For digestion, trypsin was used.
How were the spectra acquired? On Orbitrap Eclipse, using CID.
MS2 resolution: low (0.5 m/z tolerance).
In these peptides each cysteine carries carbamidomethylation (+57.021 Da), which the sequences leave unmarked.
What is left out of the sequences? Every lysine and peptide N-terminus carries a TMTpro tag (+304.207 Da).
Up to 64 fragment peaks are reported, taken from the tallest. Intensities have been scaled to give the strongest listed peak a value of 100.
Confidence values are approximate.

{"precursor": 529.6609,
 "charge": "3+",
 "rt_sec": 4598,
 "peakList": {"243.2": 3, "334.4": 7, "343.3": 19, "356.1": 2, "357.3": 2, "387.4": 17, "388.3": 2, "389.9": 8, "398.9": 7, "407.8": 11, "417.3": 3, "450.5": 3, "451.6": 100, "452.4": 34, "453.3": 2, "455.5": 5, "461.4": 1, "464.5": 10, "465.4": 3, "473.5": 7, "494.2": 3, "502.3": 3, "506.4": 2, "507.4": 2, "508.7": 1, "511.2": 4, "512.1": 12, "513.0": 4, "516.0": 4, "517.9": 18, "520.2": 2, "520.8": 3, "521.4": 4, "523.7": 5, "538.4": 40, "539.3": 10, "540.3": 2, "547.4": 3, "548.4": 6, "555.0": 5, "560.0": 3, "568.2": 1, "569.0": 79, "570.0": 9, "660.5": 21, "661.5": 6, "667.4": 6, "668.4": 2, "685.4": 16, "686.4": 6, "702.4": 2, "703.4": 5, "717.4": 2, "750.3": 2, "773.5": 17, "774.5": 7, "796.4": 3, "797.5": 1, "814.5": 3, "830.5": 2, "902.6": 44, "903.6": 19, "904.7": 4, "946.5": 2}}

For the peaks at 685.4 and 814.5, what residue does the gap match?
The spacing comes out at 129.1. That corresponds to glutamate (E), residue mass 129.0.

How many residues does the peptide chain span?
8 residues.

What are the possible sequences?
{"ELIIEFSK": "99%"}

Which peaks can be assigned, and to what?
343.3 y(3)^2+; 387.4 b(4)^2+; 407.8 y(4)^2+; 451.6 b(5)^2+ or y(1); 464.5 y(5)^2+; 520.8 y(6)^2+; 538.4 y(2); 539.3 y(2) isotope; 547.4 b(2); 569.0 b(7)^2+; 660.5 b(3); 661.5 b(3) isotope; 667.4 y(3)-18; 685.4 y(3); 686.4 y(3) isotope; 773.5 b(4); 774.5 b(4) isotope; 814.5 y(4); 902.6 b(5); 903.6 b(5) isotope

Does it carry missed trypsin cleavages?
Zero.